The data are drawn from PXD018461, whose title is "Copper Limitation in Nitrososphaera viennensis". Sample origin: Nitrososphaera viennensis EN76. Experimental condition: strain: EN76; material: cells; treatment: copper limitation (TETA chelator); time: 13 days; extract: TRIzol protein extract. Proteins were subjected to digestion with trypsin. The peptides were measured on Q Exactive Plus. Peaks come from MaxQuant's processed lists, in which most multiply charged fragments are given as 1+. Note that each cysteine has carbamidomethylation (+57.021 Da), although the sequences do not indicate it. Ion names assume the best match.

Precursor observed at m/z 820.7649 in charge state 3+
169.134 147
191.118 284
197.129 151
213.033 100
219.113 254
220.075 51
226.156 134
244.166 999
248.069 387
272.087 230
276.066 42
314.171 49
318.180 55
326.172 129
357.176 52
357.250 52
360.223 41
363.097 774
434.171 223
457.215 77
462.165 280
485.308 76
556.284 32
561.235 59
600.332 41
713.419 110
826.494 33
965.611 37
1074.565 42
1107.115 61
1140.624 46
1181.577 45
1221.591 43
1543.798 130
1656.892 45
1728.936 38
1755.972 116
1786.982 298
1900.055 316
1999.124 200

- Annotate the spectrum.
  y2 244.166
b3 363.097
b2 248.069
y16 1900.055
y15 1786.982
b4 462.165
a4 434.171
y17 1999.124
y2-H2O 226.156
y6 713.419
y4 485.308
y19^2 1107.115
b5 561.235
y3 357.250
int IDQ 357.176
a2 220.075
int DVV 314.171
y10 1140.624
b10 1221.591
int CD 276.066
y5 600.332
y7 826.494

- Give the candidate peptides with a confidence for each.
  SCDVVLYDRLVGQEIIDQIPK
Confidence: 99%